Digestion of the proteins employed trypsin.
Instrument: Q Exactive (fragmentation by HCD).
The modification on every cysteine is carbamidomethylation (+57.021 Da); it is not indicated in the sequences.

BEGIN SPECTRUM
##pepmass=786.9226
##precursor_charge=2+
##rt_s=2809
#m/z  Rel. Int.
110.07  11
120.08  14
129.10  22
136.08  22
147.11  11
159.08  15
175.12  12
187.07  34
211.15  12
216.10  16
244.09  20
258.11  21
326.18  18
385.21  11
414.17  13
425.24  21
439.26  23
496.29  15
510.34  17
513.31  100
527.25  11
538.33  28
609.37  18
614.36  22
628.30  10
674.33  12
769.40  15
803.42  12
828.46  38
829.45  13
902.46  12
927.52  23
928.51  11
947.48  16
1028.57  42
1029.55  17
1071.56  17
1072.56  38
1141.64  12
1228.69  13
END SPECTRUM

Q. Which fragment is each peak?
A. 147.11 y1, 513.31 y5, 614.36 y6, 828.46 y8, 927.52 y9, 1028.57 y10, 1141.64 y11, 1228.69 y12, 187.07 b2, 258.11 b3, 129.10 y1-H2O, 496.29 y5-NH3, 414.17 b5-H2O, 527.25 b6-H2O, 628.30 b7-H2O, 159.08 a2

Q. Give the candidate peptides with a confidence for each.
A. DAASSLTVDVTPPTAK 99%

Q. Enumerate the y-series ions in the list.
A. y1, y5, y6, y8, y9, y10, y11 and y12.

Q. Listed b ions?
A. b2 and b3.